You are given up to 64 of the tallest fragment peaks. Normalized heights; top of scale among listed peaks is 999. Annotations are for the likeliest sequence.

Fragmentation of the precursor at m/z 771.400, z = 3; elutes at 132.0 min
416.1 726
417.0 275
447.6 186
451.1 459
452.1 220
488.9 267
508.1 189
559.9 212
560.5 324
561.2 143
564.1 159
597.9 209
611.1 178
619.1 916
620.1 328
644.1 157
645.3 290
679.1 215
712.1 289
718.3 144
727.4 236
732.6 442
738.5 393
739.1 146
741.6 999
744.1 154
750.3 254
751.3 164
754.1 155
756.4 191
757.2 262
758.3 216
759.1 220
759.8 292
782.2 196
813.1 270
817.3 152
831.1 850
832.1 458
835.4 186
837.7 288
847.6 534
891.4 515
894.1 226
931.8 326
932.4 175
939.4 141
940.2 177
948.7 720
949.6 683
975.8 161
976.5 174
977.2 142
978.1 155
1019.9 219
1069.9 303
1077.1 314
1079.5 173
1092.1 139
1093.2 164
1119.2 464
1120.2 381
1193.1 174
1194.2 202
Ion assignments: 416.1 is y4, 644.1 is y6, 757.2 is y7, 447.6 is y8^2, 1119.2 is y10, 560.5 is y10^2, 611.1 is y11^2, 741.6 is y13^2, 847.6 is y15^2, 619.1 is b4, 831.1 is b6, 978.1 is b7, 1092.1 is b8, 891.4 is b14^2, 948.7 is b15^2, 1019.9 is b17^2, 1069.9 is b18^2, 739.1 is y7-H2O, 417.0 is y4 isotope, 620.1 is b4 isotope, 832.1 is b6 isotope, 1120.2 is y10 isotope
Top hit: [TMTpro]-GAGEPDFNTPQHIIDAAVR
Confidence in the match: secure
Modifications: a TMTpro tag on the N-terminus
Calculated mass: 2311.1881 Da
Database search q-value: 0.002
Precursor neutral mass: 2311.178 Da
Order not fixed by the main ion series: G1-E4, P5-D6, P10-Q11

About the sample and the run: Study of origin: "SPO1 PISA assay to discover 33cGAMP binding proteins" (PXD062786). Taxonomy: Bacillus phage SPO1. The sample: material: phage-infected cell lysate; extract: soluble protein after heat treatment (PISA); multiplexed conditions: buffer control, 3′3′-cGAMP 200 µM, 3′3′-cGG 200 µM; heat gradient 48–58 °C. The enzyme used for digestion was trypsin. Instrument: Orbitrap Eclipse; fragmentation: CID. Low-resolution MS/MS; allow 0.5 m/z on fragment masses.